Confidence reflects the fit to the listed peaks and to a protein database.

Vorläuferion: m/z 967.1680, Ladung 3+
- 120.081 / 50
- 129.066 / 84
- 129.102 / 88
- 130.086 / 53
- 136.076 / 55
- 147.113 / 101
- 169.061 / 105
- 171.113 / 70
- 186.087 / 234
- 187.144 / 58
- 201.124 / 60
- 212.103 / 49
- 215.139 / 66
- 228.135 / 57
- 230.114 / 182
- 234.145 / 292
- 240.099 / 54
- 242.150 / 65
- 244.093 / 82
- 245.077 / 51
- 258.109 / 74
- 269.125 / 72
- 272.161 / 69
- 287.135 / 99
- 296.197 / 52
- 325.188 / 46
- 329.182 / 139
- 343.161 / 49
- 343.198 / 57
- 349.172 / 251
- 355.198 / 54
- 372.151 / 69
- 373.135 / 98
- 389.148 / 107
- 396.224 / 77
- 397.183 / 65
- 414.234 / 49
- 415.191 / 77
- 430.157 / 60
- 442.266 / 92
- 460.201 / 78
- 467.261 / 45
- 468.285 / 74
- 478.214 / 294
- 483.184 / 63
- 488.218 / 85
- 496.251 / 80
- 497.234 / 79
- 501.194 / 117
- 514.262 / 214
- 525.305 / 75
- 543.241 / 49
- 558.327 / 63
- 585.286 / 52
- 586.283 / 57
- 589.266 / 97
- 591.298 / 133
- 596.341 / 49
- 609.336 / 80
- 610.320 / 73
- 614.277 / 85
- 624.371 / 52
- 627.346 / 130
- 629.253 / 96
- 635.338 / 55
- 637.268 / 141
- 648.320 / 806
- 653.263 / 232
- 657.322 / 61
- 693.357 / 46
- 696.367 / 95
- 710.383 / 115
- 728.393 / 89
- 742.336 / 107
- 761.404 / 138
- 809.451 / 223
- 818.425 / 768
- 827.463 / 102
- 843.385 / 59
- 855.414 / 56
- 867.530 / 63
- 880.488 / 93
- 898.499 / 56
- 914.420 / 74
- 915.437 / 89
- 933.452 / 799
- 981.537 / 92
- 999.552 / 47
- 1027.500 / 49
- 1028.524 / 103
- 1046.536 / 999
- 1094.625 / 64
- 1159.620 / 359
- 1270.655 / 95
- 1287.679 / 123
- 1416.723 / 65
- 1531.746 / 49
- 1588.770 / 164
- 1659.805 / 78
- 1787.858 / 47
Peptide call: GQTQVLTVATLGAAGDEQIIDGLGLEDSK
Estimated confidence: 0.99
Other candidates: n/a
PTMs: none | Share of listed intensity explained: 79% | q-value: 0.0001 | Organism: Dehalobacter restrictus
Fragment assignments: 147.113 (y1), 234.145 (y2), 349.172 (y3), 478.214 (y4), 591.298 (y5), 648.320 (y6), 761.404 (y7), 818.425 (y8), 933.452 (y9), 1046.536 (y10), 1159.620 (y11), 1287.679 (y12), 1416.723 (y13), 1531.746 (y14), 1588.770 (y15), 1659.805 (y16), 1787.858 (y18), 186.087 (b2), 287.135 (b3), 415.191 (b4), 514.262 (b5), 627.346 (b6), 728.393 (b7), 827.463 (b8), 898.499 (b9), 999.552 (b10), 129.102 (y1-H2O), 130.086 (y1-NH3), 460.201 (y4-H2O), 915.437 (y9-H2O), 1028.524 (y10-H2O), 1270.655 (y12-NH3), 635.338 (y12-H2O^2), 169.061 (b2-NH3), 269.125 (b3-H2O), 397.183 (b4-H2O), 496.251 (b5-H2O), 497.234 (b5-NH3), 609.336 (b6-H2O), 610.320 (b6-NH3), 710.383 (b7-H2O), 809.451 (b8-H2O), 880.488 (b9-H2O), 981.537 (b10-H2O), 1094.625 (b11-H2O), 129.066 (int. GA), 171.113 (int. VA), 187.144 (int. LT-CO), 201.124 (int. TV), 212.103 (int. QT-H2O), 215.139 (int. LT), 228.135 (int. QV), 230.114 (int. QT), 240.099 (int. EQ-H2O), 242.150 (int. QI), 244.093 (int. AGD), 245.077 (int. DE), 258.109 (int. EQ), 272.161 (int. TVA), 329.182 (int. TQV), 343.161 (int. DGLG), 343.198 (int. ATLG), 373.135 (int. DEQ), 430.157 (int. GDEQ), 442.266 (int. TQVL)

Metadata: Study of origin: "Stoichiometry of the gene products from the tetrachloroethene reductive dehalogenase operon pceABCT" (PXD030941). Species of origin: Dehalobacter restrictus. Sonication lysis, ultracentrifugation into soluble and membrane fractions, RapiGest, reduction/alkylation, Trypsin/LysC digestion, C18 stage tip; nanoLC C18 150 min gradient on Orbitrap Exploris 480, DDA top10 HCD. Digestion: trypsin. Acquired on Orbitrap Exploris 480 with HCD.